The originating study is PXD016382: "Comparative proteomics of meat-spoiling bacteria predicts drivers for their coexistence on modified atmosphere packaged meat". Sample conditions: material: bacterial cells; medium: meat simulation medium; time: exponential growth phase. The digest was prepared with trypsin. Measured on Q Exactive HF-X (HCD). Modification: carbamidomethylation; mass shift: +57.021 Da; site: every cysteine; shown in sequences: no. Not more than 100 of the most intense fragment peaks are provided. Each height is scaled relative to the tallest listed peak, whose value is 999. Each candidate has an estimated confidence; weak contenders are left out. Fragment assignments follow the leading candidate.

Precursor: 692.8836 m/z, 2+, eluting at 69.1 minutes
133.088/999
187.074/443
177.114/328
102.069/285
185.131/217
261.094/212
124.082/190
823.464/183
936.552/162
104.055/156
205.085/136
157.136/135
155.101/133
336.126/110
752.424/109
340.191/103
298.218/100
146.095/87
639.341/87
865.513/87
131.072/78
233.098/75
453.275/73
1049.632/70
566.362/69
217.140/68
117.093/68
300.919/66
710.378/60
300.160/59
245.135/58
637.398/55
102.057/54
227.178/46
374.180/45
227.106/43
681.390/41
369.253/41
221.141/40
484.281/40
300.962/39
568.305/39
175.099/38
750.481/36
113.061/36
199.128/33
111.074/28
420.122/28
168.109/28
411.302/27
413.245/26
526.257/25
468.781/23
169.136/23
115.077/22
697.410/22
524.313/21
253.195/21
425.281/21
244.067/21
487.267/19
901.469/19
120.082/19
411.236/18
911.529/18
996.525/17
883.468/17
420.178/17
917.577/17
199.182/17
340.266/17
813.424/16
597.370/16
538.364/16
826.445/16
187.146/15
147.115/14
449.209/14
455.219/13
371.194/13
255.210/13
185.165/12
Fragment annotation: 102.057 immonium E | 104.055 immonium M | 157.136 a2+ | 185.131 b2+ | 187.074 y2-H2O+ | 205.085 y2+ | 298.218 b3+ | 300.160 int. LAD | 336.126 y3+ | 340.191 int. PEL | 340.266 int. LLL | 369.253 b4+ | 374.180 int. LME | 413.245 int. LLAD | 449.209 y4+ | 453.275 int. PELL | 455.219 int. DPEL | 484.281 b5+ | 487.267 int. LLME | 566.362 int. PELLL | 710.378 b7+ | 823.464 b8+ | 883.468 y8-H2O+ | 901.469 y8+ | 936.552 b9+ | 1049.632 b10+
ID: ALLADPELLLMEG [firm]
PTMs: none; Chemical formula: C62H105N13O20S; Theoretical neutral mass: 1383.7320 Da; Mass error: +14.9 ppm; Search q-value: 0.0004; Observed mass: 1383.753 Da; Order not shown by the fragments: A1-L2, P6-E7, E12-G13